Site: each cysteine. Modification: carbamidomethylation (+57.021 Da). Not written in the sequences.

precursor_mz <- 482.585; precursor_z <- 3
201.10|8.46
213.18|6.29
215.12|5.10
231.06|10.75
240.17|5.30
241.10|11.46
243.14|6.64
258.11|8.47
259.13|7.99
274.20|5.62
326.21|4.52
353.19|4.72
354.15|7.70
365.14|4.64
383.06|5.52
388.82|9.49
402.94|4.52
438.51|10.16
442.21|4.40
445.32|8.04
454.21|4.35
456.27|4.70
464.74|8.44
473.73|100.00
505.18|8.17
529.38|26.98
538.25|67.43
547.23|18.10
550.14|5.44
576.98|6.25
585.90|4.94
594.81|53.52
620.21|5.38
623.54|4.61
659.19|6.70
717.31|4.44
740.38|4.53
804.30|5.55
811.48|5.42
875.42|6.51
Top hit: AEEQIASGIPM[Oxidation]KR
Probability: 0.90
Also possible: none found
Chemical formula: C60H104N18O21S | Matched intensity: 20% | Bond coverage: 5 of 12 | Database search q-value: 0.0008 | Protein: NADPH-dependent reductase BacG (bacG, P39644) | Protein positions: 210-222 | Neutral mass: 1444.733 Da | Residues the ladder does not order: A1-E2, E3-I5, G8-I9, P10-R13
What each peak is:
ion	m/z
b2	201.10
y4++	274.20
b7++	365.14
y7++	402.94
y8++	438.51
y4-H2O	529.38
y4	547.23
y11++	623.54
y6	717.31
y7	804.30
y8	875.42

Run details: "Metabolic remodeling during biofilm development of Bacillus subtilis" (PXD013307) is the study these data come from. Taxon: Bacillus subtilis subsp. subtilis NCIB 3610 = ATCC 6051 = DSM 10. Proteins were proteolysed with trypsin. Fragmented by HCD. Expect fragment mass errors of up to 0.5 m/z.